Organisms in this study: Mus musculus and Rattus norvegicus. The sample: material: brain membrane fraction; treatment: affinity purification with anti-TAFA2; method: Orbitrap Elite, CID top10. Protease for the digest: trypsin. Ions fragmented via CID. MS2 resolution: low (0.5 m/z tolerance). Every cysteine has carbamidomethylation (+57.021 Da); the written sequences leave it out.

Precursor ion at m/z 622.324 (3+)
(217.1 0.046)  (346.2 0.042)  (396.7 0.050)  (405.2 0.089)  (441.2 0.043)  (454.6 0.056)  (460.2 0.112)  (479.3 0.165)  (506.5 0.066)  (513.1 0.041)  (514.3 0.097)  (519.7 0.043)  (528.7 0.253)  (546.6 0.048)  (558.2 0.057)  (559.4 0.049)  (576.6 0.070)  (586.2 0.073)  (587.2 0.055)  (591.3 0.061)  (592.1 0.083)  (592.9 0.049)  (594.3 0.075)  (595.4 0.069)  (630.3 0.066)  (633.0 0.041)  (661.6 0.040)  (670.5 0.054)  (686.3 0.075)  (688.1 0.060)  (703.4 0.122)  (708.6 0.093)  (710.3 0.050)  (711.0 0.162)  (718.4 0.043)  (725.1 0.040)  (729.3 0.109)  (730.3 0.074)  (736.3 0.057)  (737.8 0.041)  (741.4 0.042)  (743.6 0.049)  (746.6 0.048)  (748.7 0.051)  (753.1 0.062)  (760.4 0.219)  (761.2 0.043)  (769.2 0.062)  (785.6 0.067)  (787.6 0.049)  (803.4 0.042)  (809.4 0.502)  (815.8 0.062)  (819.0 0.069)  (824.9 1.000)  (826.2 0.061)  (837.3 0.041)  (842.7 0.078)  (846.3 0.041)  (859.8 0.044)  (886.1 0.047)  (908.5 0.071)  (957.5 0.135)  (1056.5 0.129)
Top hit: SEEVRPAGMVWYSILK (99%)
Chemical formula: C85H133N21O24S
Theoretical neutral mass: 1863.9553 Da
Matched intensity: 51%
Cleavages seen: 8 of 15
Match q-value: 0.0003
Neutral mass: 1863.950 Da
Identified fragments: 460.2 [y4], 809.4 [y6], 908.5 [y7], 633.0 [y11++], 711.0 [y12++], 760.4 [y13++], 824.9 [y14++], 217.1 [b2], 346.2 [b3], 957.5 [b9], 479.3 [b9++], 1056.5 [b10], 528.7 [b10++], 703.4 [b12++], 803.4 [b14++]